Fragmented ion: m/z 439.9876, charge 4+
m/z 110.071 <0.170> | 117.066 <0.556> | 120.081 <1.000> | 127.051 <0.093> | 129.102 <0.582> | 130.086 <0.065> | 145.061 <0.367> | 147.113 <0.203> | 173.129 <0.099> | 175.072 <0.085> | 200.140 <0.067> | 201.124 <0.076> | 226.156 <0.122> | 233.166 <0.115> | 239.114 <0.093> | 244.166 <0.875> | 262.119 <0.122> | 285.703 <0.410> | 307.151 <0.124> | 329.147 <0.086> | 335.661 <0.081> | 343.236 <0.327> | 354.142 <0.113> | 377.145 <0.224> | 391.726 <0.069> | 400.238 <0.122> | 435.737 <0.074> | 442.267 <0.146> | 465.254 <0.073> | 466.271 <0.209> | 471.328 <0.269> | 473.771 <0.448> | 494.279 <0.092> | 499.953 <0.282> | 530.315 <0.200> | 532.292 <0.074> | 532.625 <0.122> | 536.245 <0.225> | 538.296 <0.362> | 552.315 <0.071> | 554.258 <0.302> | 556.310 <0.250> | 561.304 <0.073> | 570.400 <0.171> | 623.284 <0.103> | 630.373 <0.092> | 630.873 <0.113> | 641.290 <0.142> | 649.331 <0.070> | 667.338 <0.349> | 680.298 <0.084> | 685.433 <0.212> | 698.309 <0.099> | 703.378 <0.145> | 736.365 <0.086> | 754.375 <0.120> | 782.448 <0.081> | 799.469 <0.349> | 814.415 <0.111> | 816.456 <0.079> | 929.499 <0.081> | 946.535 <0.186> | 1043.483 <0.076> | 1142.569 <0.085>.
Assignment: GSDTHSLIFNDVKVPK (prob. 0.99)
Modified residues: none
Theoretical neutral mass: 1755.9155 Da
Mass error: +3.3 ppm
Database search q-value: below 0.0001
Protein match: Cyclohex-1-ene-1-carbonyl-CoA dehydrogenase (Celly_2036, F0RDU7)
Location: 206-221
Organism: Cellulophaga lytica
Observed mass: 1755.921 Da
Annotation:
ion	m/z
immonium F	120.081
y2	244.166
y1-H2O	129.102
a2	117.066
y8(2+)	473.771
y5(2+)	285.703
b2	145.061
y14(3+)	538.296
y7	799.469
y3	343.236
y13(3+)	499.953
y4	471.328
internal FND	377.145
y6	685.433
y12(3+)	466.271
y1	147.113
y9(2+)	530.315
y8	946.535
y5	570.400
immonium H	110.071
internal DVKV	442.267
y2-H2O	226.156
y7(2+)	400.238
internal FN	262.119
internal DTH	354.142
y11(2+) isotope	630.873
internal SL-CO	173.129
b7	698.309
b2-H2O	127.051
internal TH	239.114
y11(2+)	630.373
internal NDV	329.147
b7-H2O	680.298
y7-NH3	782.448
internal SL	201.124
y8-NH3(2+)	465.254
y7-NH3(2+)	391.726
y1-NH3	130.086

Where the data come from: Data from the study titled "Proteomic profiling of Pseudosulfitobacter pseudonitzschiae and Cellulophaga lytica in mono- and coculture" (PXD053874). Organisms in this study: Cellulophaga lytica and Pseudosulfitobacter pseudonitzschiae. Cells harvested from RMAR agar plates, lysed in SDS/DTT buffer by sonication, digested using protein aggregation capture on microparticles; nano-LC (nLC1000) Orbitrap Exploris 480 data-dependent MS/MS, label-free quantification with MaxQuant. Conditions of this sample: material: cells from agar colonies; medium: RMAR agar (1.2% agar). Peptides were produced with trypsin as the protease. Instrument used: Orbitrap Exploris 480. Fragmentation used: HCD.